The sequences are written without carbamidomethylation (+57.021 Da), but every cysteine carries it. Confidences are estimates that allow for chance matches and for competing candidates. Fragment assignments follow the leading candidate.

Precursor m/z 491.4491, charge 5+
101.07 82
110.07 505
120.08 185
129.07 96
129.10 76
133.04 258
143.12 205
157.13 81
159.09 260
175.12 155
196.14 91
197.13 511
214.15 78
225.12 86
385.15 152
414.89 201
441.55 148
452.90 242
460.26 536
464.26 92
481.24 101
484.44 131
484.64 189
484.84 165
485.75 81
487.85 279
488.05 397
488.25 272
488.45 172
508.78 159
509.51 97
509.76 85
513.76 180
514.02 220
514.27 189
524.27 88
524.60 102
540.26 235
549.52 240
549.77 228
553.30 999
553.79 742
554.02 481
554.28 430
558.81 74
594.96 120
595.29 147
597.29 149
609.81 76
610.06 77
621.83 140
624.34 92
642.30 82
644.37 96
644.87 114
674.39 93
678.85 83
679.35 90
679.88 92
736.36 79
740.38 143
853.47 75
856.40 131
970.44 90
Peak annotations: 175.12 y1 +R, 464.26 y4 +FAA, 460.26 y8^2, 553.30 y9^2 +W, 621.83 y10^2 +H, 414.89 y10^3, 678.85 y11^2 +N, 452.90 y11^3, 736.36 y12^2 +D, 524.27 y13^3 +V, 594.96 y15^3 +PD, 225.12 b2-NH3, 385.15 b3-NH3, 540.26 b9-H2O^2, 597.29 b10-H2O^2, 101.07 a1, 214.15 a2, 487.85 p-H2O^5, 488.05 p-NH3^5, 110.07 imm. H, 120.08 imm. F, 133.04 imm. C(cam), 159.09 imm. W, 488.25 p-NH3^5+i, 488.45 p-NH3^5+2i, 524.60 y13^3+i, 595.29 y15^3+i, 679.35 y11^2+i
Likeliest peptide: QLCLRPDVDNHWALRDFAAR
Estimated probability: 0.90
Modifications: only the fixed ones | Taxon: Homo sapiens | Order not fixed by the main ion series: Q1-R5, P6-D7, A13-D16, F17-A19

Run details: In terms of species, the sample is from Homo sapiens. Sample conditions: extract: whole proteome; method: triplex SILAC (light/medium/heavy), basic reversed-phase fractionation, Q Exactive; silac mix: light lenalidomide 1 uM, medium lenalidomide 10 uM, heavy DMSO; fraction: 17. Protease for the digest: trypsin. MS/MS fragmentation: HCD.